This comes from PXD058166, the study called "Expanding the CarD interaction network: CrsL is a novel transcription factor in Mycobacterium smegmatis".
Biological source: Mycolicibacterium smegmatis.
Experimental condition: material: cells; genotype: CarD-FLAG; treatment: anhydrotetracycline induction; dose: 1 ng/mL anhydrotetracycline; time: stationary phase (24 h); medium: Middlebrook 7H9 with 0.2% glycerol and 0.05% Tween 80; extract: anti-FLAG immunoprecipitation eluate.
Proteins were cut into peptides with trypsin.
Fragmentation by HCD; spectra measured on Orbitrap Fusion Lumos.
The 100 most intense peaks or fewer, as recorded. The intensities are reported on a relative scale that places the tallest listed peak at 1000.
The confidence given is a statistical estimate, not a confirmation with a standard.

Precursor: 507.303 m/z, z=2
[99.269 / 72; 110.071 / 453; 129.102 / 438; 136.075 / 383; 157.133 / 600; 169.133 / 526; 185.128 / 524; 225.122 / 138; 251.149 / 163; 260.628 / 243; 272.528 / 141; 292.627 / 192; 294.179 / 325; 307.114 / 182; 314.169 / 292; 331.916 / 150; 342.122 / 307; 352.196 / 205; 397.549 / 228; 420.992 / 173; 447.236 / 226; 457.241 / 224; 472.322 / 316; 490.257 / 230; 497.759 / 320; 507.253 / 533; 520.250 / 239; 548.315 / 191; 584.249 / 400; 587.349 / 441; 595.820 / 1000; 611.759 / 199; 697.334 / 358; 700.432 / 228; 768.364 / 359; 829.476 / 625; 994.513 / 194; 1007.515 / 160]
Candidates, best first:
1. LAELDALIR (99%)
Chemical formula: C45H80N12O14; Bond coverage: 4 of 8; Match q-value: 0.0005; Neutral mass: 1012.591 Da; Order not fixed by the main ion series: L1-A2, A6-R9
Peaks accounted for: 472.322 (y4), 587.349 (y5 +D), 294.179 (y5^2), 700.432 (y6 +L), 829.476 (y7 +E), 185.128 (b2 +LA), 314.169 (b3 +E), 157.133 (a2)
Further peaks fit a co-eluting peptide: M[Oxidation]GHIELAAPVTHIWYFK, 4+, precursor 508.01. Ions: 342.122 (b3), 457.241 (y3), 584.249 (b5), 697.334 (b6), 768.364 (b7), 994.513 (y7)